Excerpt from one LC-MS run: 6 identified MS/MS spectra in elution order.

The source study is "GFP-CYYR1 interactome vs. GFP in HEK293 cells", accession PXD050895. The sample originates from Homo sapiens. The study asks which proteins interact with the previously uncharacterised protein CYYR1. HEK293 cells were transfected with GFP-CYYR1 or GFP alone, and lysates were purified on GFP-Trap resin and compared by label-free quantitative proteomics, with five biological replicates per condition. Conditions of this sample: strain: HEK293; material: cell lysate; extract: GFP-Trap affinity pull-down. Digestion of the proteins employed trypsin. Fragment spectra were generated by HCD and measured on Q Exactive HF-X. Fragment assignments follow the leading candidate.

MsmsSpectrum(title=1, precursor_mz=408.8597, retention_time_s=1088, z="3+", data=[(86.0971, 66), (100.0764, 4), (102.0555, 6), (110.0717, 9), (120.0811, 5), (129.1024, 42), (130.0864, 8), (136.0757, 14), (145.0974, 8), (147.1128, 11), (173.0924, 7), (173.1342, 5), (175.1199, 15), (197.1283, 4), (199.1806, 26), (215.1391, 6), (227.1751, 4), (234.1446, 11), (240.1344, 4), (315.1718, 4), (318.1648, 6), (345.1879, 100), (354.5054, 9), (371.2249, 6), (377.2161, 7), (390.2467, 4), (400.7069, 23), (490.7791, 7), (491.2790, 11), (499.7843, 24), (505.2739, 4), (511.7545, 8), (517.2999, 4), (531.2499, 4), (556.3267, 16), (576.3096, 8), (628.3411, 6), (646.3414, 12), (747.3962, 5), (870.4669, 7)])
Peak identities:
immonium E 102.0555
immonium H 110.0717
immonium F 120.0811
immonium Y 136.0757
y1 175.1199
y8+++ 354.5054
y3 390.2467
y8++ 531.2499
Peptide candidates:
- YHEEFEKSR: strong
Modifications: none
Error: +0.1 ppm
Bonds covered: 3 of 8
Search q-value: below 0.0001
Neutral mass: 1223.557 Da

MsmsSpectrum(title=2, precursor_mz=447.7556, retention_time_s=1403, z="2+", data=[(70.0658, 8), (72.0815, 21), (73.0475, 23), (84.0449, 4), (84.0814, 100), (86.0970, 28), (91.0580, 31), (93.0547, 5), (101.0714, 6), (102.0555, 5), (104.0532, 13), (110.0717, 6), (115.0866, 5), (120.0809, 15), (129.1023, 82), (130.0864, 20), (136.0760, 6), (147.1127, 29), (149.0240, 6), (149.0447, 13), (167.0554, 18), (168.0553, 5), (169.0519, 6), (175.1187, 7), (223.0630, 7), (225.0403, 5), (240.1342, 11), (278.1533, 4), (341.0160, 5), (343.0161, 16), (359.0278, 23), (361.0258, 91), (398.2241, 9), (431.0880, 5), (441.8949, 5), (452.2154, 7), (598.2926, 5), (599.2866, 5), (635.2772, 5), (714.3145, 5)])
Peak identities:
immonium V 72.0815
immonium E-H2O 84.0449
immonium K-NH3 84.0814
immonium L/I 86.0970
immonium E 102.0555
immonium Y 136.0760
y1 175.1187
y6++ 398.2241
Peptide candidates:
- VSLKEYR: strong
Modifications: none
Error: -0.5 ppm
Bonds covered: 2 of 6
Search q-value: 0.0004
Neutral mass: 893.497 Da

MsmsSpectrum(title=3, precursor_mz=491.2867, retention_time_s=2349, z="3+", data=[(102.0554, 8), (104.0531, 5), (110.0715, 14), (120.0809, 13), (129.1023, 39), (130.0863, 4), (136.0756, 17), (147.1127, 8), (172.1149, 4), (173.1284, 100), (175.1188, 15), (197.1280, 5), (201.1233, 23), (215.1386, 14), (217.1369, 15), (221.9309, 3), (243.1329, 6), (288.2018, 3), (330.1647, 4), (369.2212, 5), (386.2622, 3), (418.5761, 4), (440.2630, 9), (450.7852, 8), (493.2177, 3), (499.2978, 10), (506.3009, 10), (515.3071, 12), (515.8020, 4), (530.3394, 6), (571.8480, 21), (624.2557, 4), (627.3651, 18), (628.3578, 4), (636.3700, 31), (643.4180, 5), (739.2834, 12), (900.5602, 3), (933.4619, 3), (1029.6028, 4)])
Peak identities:
immonium E 102.0554
a2 173.1284
y1 175.1188
b2 201.1233
internal LE-CO 215.1386
internal LE 243.1329
y2 288.2018
b3 330.1647
y6++ 386.2622
y7++ 450.7852
y8-H2O++ 506.3009
y8++ 515.3071
y4 530.3394
y9++ 571.8480
y10-H2O++ 627.3651
y10++ 636.3700
y5 643.4180
y7 900.5602
y8 1029.6028
Peptide candidates:
- SLEIEEKINKIR: very strong
Modifications: none
Error: -1.6 ppm
Bonds covered: 9 of 11
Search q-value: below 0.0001
Neutral mass: 1470.838 Da

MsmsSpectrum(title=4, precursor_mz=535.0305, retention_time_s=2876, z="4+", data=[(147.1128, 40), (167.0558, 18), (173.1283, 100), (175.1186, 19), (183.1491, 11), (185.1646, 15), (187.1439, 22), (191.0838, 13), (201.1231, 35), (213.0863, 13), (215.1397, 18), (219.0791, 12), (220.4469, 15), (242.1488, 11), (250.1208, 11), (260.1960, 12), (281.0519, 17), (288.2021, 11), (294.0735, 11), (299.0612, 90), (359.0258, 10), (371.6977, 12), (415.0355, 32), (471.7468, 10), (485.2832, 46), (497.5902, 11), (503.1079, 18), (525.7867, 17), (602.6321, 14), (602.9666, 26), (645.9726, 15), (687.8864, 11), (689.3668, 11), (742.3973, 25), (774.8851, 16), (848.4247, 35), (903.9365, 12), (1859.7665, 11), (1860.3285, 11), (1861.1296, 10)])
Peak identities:
y1 147.1128
a2 173.1283
y3++ 187.1439
b2 201.1231
y2 260.1960
y13++ 774.8851
y14++ 848.4247
y15-NH3++ 903.9365
Peptide candidates:
- LSLQFEEDKENSSKEILK: strong
Modifications: none
Error: -1.0 ppm
Bonds covered: 6 of 17
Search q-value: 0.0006
Neutral mass: 2136.093 Da

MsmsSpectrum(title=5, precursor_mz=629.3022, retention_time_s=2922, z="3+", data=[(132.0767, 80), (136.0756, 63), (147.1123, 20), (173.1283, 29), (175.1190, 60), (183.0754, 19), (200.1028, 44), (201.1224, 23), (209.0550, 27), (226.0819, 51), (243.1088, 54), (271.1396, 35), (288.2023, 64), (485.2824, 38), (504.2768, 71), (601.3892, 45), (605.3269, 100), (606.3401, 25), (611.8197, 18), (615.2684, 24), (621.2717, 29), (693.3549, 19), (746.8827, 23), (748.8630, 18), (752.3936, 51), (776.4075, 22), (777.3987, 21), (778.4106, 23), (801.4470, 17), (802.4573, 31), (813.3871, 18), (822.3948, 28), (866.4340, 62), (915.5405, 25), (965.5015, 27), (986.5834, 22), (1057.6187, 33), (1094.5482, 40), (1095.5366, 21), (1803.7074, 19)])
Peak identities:
immonium Y 136.0756
y1 175.1190
b2-NH3 226.0819
b2 243.1088
y2 288.2023
y4 504.2768
y5 605.3269
y10++ 611.8197
y11++ 693.3549
y12-H2O++ 748.8630
y6 752.3936
y13-H2O++ 813.3871
y13++ 822.3948
y7 866.4340
y8 965.5015
y9 1094.5482
Peptide candidates:
- NQEEYKEVNFTSELR: very strong
Modifications: none
Error: -0.3 ppm
Bonds covered: 11 of 14
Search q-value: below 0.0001
Neutral mass: 1884.885 Da

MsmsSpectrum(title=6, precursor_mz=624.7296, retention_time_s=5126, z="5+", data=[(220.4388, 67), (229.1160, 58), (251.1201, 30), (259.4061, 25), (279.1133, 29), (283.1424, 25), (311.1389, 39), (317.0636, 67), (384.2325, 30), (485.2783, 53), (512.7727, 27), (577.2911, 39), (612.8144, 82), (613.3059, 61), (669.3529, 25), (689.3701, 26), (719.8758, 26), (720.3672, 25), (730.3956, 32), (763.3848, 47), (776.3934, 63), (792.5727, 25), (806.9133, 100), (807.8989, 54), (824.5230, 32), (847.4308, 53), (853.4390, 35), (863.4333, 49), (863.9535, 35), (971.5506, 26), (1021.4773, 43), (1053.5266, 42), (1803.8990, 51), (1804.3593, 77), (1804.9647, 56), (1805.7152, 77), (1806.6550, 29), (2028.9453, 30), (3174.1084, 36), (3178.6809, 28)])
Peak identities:
b4 384.2325
y10++ 512.7727
y11++ 577.2911
y12++ 612.8144
y13++ 669.3529
y14++ 719.8758
y15++ 763.3848
y16++ 806.9133
b9 853.4390
y17++ 863.4333
b11 1053.5266
Peptide candidates:
- GGLRPGSLDAEIDLLSSTLAELNGGRGHASR: strong
Modifications: none
Error: -0.1 ppm
Bonds covered: 11 of 30
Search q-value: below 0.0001
Neutral mass: 3118.612 Da